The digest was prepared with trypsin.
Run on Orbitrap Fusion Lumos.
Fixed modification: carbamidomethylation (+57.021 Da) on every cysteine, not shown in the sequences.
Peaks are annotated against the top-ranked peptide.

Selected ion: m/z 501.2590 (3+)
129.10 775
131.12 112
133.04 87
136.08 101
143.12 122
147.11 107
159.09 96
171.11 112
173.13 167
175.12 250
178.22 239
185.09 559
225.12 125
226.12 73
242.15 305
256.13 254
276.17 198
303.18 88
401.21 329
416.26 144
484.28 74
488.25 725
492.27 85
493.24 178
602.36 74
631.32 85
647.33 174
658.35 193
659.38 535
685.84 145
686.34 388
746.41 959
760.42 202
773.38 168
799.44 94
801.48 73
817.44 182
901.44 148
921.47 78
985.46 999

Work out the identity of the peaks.
175.12 = y1 +R; 401.21 = y3 +PE; 488.25 = y4 +S; 658.35 = y6 +GI; 773.38 = y7 +D; 985.46 = y9 +PD; 493.24 = y9++; 242.15 = b2 +IQ; 901.44 = b8; 685.84 = y12-H2O++; 686.34 = y12-NH3++; 225.12 = b2-NH3; 143.12 = internal GI-CO; 171.11 = internal GI; 185.09 = internal SP; 276.17 = internal FK

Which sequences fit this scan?
IQFKPDDGISPER (very high)

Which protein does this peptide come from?
Far upstream element-binding protein 3 (FUBP3, Q96I24), residues 287 to 299.

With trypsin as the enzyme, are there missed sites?
Missed sites: 0.